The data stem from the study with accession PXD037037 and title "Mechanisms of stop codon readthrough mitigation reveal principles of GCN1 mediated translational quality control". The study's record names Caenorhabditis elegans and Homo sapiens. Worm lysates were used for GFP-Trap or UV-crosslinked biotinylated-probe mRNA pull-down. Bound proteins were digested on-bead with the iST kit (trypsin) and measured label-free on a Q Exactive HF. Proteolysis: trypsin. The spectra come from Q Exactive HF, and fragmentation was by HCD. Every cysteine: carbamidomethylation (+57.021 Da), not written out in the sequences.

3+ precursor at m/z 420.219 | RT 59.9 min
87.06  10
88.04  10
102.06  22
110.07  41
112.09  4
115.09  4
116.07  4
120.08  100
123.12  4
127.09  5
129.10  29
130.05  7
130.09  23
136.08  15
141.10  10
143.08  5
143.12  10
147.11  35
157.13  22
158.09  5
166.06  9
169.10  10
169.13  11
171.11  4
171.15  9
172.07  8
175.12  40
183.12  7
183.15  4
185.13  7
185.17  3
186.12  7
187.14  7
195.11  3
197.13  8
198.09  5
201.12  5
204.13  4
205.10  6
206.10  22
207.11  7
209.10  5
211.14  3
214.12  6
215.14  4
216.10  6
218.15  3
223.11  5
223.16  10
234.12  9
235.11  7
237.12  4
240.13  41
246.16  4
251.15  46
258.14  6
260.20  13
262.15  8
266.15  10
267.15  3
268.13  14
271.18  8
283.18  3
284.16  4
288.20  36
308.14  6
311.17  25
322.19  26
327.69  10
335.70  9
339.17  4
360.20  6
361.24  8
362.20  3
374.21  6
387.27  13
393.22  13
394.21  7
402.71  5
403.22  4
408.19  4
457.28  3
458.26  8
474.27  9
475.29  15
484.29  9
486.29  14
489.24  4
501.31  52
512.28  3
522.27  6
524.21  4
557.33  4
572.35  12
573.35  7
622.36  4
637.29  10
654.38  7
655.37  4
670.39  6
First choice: LHAAEDFNTLK
Confidence: near certain
Explained intensity: 38%
Cleavages seen: 9 of 10
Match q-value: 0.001
Neutral mass: 1257.635 Da
Residues whose order the peaks leave open: L1-H2
Annotated peaks:
* 87.06 = imm N
* 88.04 = imm D
* 102.06 = imm E
* 110.07 = imm H
* 120.08 = imm F
* 129.10 = y1-H2O
* 130.09 = y1-NH3
* 147.11 = y1
* 223.16 = a2
* 251.15 = b2
* 260.20 = y2
* 322.19 = b3
* 361.24 = y3
* 393.22 = b4
* 457.28 = y4-H2O
* 458.26 = y4-NH3
* 475.29 = y4
* 522.27 = b5
* 622.36 = y5
* 637.29 = b6